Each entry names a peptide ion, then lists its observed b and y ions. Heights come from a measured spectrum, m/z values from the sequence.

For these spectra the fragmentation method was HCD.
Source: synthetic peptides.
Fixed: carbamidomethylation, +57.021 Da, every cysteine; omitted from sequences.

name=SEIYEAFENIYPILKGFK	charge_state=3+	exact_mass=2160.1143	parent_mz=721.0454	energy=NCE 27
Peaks
147.113:30 = y1
217.082:999 = b2
294.181:20 = y2
330.166:300 = b3
351.203:80 = y3
401.763:70 = y7^2+
479.298:60 = y4
483.295:50 = y8^2+
493.229:50 = b4
592.382:40 = y5
596.858:40 = y10^2+
622.272:20 = b5
661.379:70 = y11^2+
693.309:30 = b6
705.466:20 = y6
734.914:190 = y12^2+
770.432:390 = y13^2+
802.519:410 = y7
834.953:519 = y14^2+
840.377:20 = b7
916.485:989 = y15^2+
965.582:320 = y8
973.027:569 = y16^2+
1037.548:10 = y17^2+
1078.666:60 = y9
1083.463:30 = b9
1192.709:110 = y10
1196.547:20 = b10
1321.751:80 = y11
1468.820:30 = y12
1539.857:20 = y13

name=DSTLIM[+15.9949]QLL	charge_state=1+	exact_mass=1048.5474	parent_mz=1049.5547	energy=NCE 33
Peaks
132.102:90 = y1
245.186:60 = y2
304.114:460 = b3
373.245:120 = y3
417.198:999 = b4
520.280:320 = y4
530.282:569 = b5
677.317:220 = b6
805.376:230 = b7
918.460:140 = b8

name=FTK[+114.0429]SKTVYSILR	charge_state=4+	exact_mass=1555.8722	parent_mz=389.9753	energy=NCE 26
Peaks
144.605:10 = y2^2+
175.119:180 = y1
201.147:40 = y3^2+
244.663:20 = y4^2+
249.123:110 = b2
288.203:999 = y2
326.195:20 = y5^2+
401.287:460 = y3
404.222:30 = b6^2+
453.756:110 = b7^2+
488.319:839 = y4
535.287:40 = b8^2+
578.803:60 = b9^2+
651.382:120 = y5
706.388:30 = b5
807.436:40 = b6
906.504:50 = b7

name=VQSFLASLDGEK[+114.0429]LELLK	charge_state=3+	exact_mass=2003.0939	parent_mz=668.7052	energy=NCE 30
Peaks
147.113:290 = y1
228.134:999 = b2
260.197:240 = y2
315.166:160 = b3
373.281:190 = y3
429.276:50 = y6^2+
462.235:30 = b4
493.798:30 = y7^2+
502.324:220 = y4
522.308:130 = y8^2+
575.319:30 = b5
579.822:130 = y9^2+
615.408:210 = y5
636.364:130 = y10^2+
646.356:30 = b6
679.880:320 = y11^2+
715.398:440 = y12^2+
733.388:20 = b7
771.940:300 = y13^2+
845.475:140 = y14^2+
846.472:60 = b8
857.545:190 = y6
888.991:509 = y15^2+
953.020:50 = y16^2+
1043.609:380 = y8
1158.636:500 = y9
1271.721:170 = y10
1358.753:280 = y11
1429.790:180 = y12
1542.874:30 = y13

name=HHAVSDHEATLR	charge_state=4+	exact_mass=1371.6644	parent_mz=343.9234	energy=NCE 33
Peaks
138.066:169 = b2^2+
173.585:39 = b3^2+
175.119:389 = y1
223.119:26 = b4^2+
262.121:39 = b7^3+
266.635:26 = b5^2+
275.125:999 = b2
288.203:156 = y2
305.135:13 = b8^3+
324.148:65 = b6^2+
346.162:298 = b3
363.698:350 = y6^2+
389.251:285 = y3
392.678:65 = b7^2+
421.212:65 = y7^2+
445.231:52 = b4
457.199:26 = b8^2+
460.288:610 = y4
464.728:143 = y8^2+
514.262:39 = y9^2+
589.330:441 = y5
647.290:143 = b6
726.389:65 = y6
928.448:13 = y8

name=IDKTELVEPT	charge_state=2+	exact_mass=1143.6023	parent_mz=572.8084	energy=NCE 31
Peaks
120.066:240 = y1
217.118:999 = y2
229.118:30 = b2
346.161:30 = y3
357.213:20 = b3
587.304:50 = b5
700.388:110 = b6
799.456:110 = b7
928.499:130 = b8

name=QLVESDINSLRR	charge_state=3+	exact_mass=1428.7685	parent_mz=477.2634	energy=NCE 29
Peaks
175.119:70 = y1
242.150:40 = b2
323.193:40 = y5^2+
341.218:10 = b3
379.735:400 = y6^2+
437.249:70 = y7^2+
480.765:639 = y8^2+
545.286:999 = y9^2+
594.820:999 = y10^2+
651.362:120 = y11^2+

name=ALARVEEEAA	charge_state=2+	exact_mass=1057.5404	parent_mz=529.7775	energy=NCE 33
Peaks
161.092:270 = y2
185.128:110 = b2
320.692:20 = b6^2+
385.214:60 = b7^2+
412.267:80 = b4
449.735:30 = b8^2+
511.335:40 = b5
640.378:230 = b6
769.420:519 = b7
803.389:40 = y7
874.427:110 = y8
898.463:999 = b8
969.500:110 = b9

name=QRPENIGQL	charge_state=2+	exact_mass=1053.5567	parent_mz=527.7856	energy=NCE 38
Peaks
132.102:140 = y1
260.160:40 = y2
285.167:200 = b2
313.156:80 = b5^2+
317.182:20 = y3
369.698:30 = b6^2+
398.209:30 = b7^2+
511.262:200 = b4
625.305:999 = b5
738.389:170 = b6
795.411:390 = b7
923.469:90 = b8

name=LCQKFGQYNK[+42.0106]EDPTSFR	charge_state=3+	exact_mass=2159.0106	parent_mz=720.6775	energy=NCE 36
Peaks
175.119:70 = y1
274.122:100 = b2
304.164:50 = y5^2+
322.187:30 = y2
402.181:40 = b3
409.219:50 = y3
510.267:50 = y4
607.320:999 = y5
677.344:40 = b5
722.347:170 = y6
734.365:30 = b6
851.389:160 = y7
862.424:40 = b7
1021.495:90 = y8
1025.487:20 = b8
1135.538:60 = y9
1139.530:30 = b9
1298.601:30 = y10
1483.681:20 = y12
1630.750:20 = y13

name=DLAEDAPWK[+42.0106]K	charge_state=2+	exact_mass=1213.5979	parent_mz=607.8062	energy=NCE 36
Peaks
147.113:110 = y1
229.118:909 = b2
300.155:200 = b3
317.218:639 = y2
429.198:20 = b4
503.298:180 = y3
600.350:999 = y4
671.388:420 = y5
786.414:310 = y6
915.457:200 = y7
986.494:300 = y8

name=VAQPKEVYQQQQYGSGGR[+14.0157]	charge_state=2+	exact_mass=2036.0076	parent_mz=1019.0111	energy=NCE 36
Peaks
171.113:170 = b2
189.135:70 = y1
299.171:230 = b3
447.231:360 = y5
610.294:250 = y6
653.362:210 = b6
738.353:280 = y7
752.430:70 = b7
821.403:160 = y14^2+
866.411:340 = y8
869.929:589 = y15^2+
924.947:330 = b17^2+
994.470:519 = y9
1122.529:599 = y10
1285.592:999 = y11
1384.660:649 = y12
1513.703:440 = y13
1641.798:50 = y14
1738.851:330 = y15

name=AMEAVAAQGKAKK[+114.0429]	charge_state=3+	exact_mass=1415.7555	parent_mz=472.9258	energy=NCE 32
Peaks
203.085:490 = b2
261.156:360 = y1
332.127:210 = b3
387.235:140 = y6^2+
389.251:140 = y2
422.754:500 = y7^2+
458.272:879 = y8^2+
460.288:130 = y3
507.806:559 = y9^2+
543.325:939 = y10^2+
578.811:100 = b12^2+
607.846:999 = y11^2+
645.404:979 = y5
773.463:410 = y6
844.500:669 = y7
915.537:829 = y8

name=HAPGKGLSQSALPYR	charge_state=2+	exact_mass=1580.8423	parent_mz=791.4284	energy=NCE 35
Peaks
175.119:70 = y1
209.103:999 = b2
435.235:190 = y3
548.319:50 = y4
610.343:90 = y11^2+
619.356:40 = y5
638.854:60 = y12^2+
687.380:480 = y13^2+
706.388:80 = y6
722.899:80 = y14^2+
834.447:60 = y7
921.479:200 = y8
1034.563:60 = y9
1091.584:270 = y10
1147.622:10 = b12
1219.679:20 = y11
1276.701:90 = y12
1373.754:829 = y13
1444.791:40 = y14